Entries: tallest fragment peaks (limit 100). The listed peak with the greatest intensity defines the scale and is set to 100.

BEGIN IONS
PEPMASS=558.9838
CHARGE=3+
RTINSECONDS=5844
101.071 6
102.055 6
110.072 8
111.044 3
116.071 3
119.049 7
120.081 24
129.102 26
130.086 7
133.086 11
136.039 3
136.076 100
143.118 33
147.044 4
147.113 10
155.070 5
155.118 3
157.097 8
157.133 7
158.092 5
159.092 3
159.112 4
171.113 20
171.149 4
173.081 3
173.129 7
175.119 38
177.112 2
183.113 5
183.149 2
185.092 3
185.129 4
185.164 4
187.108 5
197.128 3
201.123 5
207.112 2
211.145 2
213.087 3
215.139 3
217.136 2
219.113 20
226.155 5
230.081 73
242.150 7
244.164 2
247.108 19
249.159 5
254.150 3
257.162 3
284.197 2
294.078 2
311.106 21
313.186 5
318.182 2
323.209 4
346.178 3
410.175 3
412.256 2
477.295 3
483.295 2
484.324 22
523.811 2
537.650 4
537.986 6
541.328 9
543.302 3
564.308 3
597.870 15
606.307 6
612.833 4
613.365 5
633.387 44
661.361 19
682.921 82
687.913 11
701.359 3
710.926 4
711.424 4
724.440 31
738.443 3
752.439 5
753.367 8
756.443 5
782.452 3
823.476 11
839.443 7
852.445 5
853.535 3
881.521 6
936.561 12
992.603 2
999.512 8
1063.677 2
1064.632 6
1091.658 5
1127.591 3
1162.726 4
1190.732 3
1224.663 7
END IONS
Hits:
  YM(ox)VALQIAREPLVR, 0.99
Modifications: oxidation on M2; Error: +0.5 ppm; Bonds covered: 9 of 13; Species: Homo sapiens; Order taken from the database: I7-R9, P11-V13
Peak identities:
175.119,y1
484.324,y4
613.365,y5
477.295,y8++
541.328,y9++
597.870,y10++
633.387,y11++
682.921,y12++
756.443,y13++
311.106,b2
410.175,b3
158.092,y1-NH3
257.162,y2-NH3
752.439,y6-NH3
823.476,y7-NH3
936.561,y8-NH3
724.440,y13-CH4SO++
247.108,b2-CH4SO
346.178,b3-CH4SO
537.650,prec-CH4SO+++
284.197,VAL internal
313.186,ALQ internal
412.256,VALQ internal
101.071,imm Q
102.055,imm E
136.076,imm Y
537.986,prec-CH4SO+++ isotope
Probable co-eluting peptide: AVVSPPKFVFGSESVK, charge 3, m/z 559.98; its peaks: y1 147.113, b2 171.113, y6 606.307, y8 852.445, y9 999.512, y11 1224.663

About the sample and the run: The sample was prepared from Homo sapiens. The peptides result from digestion with trypsin. The spectra were recorded with HCD fragmentation.